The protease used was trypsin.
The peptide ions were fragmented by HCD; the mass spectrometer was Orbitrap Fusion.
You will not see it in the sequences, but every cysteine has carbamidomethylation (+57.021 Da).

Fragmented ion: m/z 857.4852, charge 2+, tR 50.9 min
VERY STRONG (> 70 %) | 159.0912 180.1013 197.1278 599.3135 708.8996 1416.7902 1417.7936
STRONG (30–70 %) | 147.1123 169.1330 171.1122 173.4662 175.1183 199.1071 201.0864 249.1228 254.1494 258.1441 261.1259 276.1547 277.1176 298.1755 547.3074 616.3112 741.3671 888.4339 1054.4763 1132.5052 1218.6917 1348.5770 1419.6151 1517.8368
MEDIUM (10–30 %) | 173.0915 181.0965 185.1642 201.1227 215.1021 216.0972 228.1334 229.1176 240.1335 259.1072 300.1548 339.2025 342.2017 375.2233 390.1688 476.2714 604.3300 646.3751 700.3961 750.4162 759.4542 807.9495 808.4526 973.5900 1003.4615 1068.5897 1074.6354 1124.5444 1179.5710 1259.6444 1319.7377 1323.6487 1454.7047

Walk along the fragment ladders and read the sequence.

The precursor appears at m/z 857.4852 with charge 2+; its neutral mass is 1712.956 Da.

y series from the C-terminal end, starting value H2O + H+ (19.018):
y1 147.1123: +128.0945 = K
y2 276.1547: +129.0424 = E
y3 375.2233: +99.0686 = V
y4 476.2714: +101.0481 = T
y5 547.3074: +71.0360 = A
y6 646.3751: +99.0677 = V
y7 759.4542: +113.0791 = L/I
y9 973.5900: +214.1358 = possibly L/I + T (order not shown)
y10 1074.6354: +101.0454 = T
y12 1218.6917: +144.0563 = possibly G + S (order not shown)
y13 1319.7377: +101.0460 = T
y14 1416.7902: +97.0525 = P
y15 1517.8368: +101.0466 = T
From the last y ion to the whole peptide (MH+): 196.13 = possibly P + V (order not shown)

b series, N-terminal end first, starting from the mass of a proton (1.007):
b2 197.1278: +196.1205 = possibly P + V (order not shown)
b3 298.1755: +101.0477 = T
b ion 1068.5897: +770.4142 = a gap of unknown composition

Together the steps give [196.1205]TPT[144.0563]T[214.1358]LVATVEK, with each open stretch written as its mass. Any L could be I.

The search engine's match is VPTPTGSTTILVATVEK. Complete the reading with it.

VP weighs 196.121, for the gap of 196.1205.
GS weighs 144.053, for the gap of 144.0563.
TI weighs 214.132, for the gap of 214.1358.
Calculated mass 1712.956 Da; observed 1712.956 Da.

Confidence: confident
Peak labels:
  147.1123 y1 +K
  276.1547 y2 +E
  375.2233 y3 +V
  476.2714 y4 +T
  547.3074 y5 +A
  646.3751 y6 +V
  759.4542 y7 +L
  973.5900 y9 +TI
  1074.6354 y10 +T
  1218.6917 y12 +GS
  1319.7377 y13 +T
  1416.7902 y14 +P
  708.8996 y14^2
  1517.8368 y15 +T
  807.9495 y16^2 +P
  197.1278 b2 +VP
  298.1755 b3 +T
  1068.5897 b11
  258.1441 y2-18
  750.4162 y15-18^2
  169.1330 a2
  300.1548 internal-TPT
  808.4526 y16^2 iso1
  1417.7936 y14 iso1